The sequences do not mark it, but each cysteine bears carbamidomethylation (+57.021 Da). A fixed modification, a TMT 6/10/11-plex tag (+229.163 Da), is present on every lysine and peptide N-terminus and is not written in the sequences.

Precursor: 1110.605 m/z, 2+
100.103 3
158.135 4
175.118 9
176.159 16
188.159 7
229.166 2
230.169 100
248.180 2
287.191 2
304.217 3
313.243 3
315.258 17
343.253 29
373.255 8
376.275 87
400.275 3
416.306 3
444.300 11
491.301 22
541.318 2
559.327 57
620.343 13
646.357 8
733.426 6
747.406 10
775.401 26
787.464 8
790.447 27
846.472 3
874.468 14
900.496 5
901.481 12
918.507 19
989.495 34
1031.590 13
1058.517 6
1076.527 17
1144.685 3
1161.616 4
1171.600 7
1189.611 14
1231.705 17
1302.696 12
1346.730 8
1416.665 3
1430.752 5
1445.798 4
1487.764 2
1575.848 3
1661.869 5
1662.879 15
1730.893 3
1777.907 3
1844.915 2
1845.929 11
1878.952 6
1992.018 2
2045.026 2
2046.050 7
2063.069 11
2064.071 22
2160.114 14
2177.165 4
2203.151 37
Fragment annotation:
376.275: y_1
491.301: y_2
620.343: y_3
733.426: y_4
790.447: y_5
918.507: y_6
1031.590: y_7
1231.705: y_9
1346.730: y_10
1445.798: y_11
1661.869: y_13
343.253: b_1
444.300: b_2
559.327: b_3
646.357: b_4
775.401: b_5
874.468: b_6
989.495: b_7
1076.527: b_8
1189.611: b_9
1302.696: b_10
1430.752: b_11
1487.764: b_12
1844.915: b_15
900.496: y_6-H2O
901.481: y_6-NH3
541.318: b_3-H2O
1058.517: b_8-H2O
1171.600: b_9-H2O
315.258: a_1
416.306: a_2
747.406: a_5
846.472: a_6
1161.616: a_9
230.169: cleaved tag
Best candidate: LTDSEVDSLIQGLEDK, 99%
Share of listed intensity explained: 74%; Bonds covered: 15 of 15; Species: Nematostella vectensis

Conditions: Species: Nematostella vectensis. Conditions of this sample: material: decellularized mesoglea (extracellular matrix). Proteins were cut into peptides with trypsin. The mass spectrometer used for acquisition was Q Exactive.